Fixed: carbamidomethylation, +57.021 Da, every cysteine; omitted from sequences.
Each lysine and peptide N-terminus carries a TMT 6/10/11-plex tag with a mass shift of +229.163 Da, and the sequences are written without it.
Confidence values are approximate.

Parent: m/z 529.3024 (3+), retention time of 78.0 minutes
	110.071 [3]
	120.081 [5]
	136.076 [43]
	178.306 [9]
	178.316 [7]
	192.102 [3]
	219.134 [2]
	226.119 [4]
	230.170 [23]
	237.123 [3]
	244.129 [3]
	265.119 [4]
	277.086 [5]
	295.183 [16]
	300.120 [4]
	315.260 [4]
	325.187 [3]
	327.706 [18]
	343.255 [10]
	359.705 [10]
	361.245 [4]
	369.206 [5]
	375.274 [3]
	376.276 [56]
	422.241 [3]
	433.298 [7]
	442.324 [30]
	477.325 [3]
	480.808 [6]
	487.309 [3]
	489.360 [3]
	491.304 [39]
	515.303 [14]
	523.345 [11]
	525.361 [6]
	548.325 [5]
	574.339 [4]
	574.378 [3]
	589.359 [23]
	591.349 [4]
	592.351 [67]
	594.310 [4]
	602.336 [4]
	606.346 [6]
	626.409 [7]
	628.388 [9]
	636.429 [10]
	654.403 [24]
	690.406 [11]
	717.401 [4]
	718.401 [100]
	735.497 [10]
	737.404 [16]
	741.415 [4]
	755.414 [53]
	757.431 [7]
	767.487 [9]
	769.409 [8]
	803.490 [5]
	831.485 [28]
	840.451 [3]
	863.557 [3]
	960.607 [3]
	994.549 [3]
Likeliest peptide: IVM[Oxidation]ELYTDK
Certainty: 0.99
Runners-up: none
Modified residues: oxidation on M3
Elemental formula: C66[13C]8H122N12[15N]2O21S
Calculated mass: 1584.8839 Da
Mass error: +0.9 ppm
Intensity explained: 71%
Assignments: y1 376.276, y2 491.304, y3 592.351, y4 755.414, b1 343.255, b2 442.324, b3 589.359, b4 718.401, b5 831.485, b6 994.549, y3-H2O 574.339, y4-H2O 737.404, y4-H2O++ 369.206, b3-CH4SO 525.361, b4-CH4SO 654.403, b5-CH4SO 767.487, a1 315.260, a4 690.406, a5 803.490, int(YT-CO) 237.123, int(YT) 265.119, int(M[Oxidation]E) 277.086, imm(Y) 136.076, cleaved tag 230.170

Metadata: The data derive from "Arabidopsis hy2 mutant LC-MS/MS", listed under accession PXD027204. Organism: Arabidopsis thaliana. Recorded for this sample: strain: Col-4; material: seedlings; genotype: wild type; medium: half-strength Murashige and Skoog, 1% sucrose, agar; fraction: 5. The peptides result from digestion with trypsin. The instrument in this experiment was Orbitrap Fusion Lumos; ions were fragmented by HCD.